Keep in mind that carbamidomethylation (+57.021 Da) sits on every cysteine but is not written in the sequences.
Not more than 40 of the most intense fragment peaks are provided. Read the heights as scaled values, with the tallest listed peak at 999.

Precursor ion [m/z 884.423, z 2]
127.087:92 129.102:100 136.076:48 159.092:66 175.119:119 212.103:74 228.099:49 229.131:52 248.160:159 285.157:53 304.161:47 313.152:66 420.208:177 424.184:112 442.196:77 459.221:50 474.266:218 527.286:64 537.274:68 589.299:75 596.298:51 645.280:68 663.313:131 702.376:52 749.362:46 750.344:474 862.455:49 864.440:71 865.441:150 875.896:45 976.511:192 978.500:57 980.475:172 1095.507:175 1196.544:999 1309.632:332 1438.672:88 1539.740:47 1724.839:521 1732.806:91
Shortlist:
  K[Carbamyl]GTEITDDYLDGLER, probability 70%
  [Carbamyl]-KGTEITDDYLDGLER, probability 20%
Same sequence; the site is what is uncertain.
Protein match: DNA-directed RNA polymerase subunit beta (rpoB, Q51561)
Residues: 997-1011
Species: Pseudomonas aeruginosa
Marked peaks for the first candidate: imm Y = 136.08, y1 = 175.12, b2-NH3 = 212.10, b2 = 229.13, y2 = 304.16, b3-NH3 = 313.15, b4-NH3 = 442.20, b4 = 459.22, y4 = 474.27, y5 = 589.30, y6 = 702.38, y7 = 865.44, prec-NH3++ = 875.90, y8 = 980.48, y9 = 1095.51, y10 = 1196.54, y11 = 1309.63, y12 = 1438.67, y13 = 1539.74

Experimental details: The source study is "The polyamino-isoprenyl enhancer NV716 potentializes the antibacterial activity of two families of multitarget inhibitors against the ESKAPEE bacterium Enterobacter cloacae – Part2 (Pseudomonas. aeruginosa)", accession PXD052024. Species: Pseudomonas aeruginosa BWHPSA046. Protein digestion was performed with trypsin. The measurements were made on Q Exactive Plus. Where isotope peaks gave a fragment's charge, it was converted to its singly charged m/z.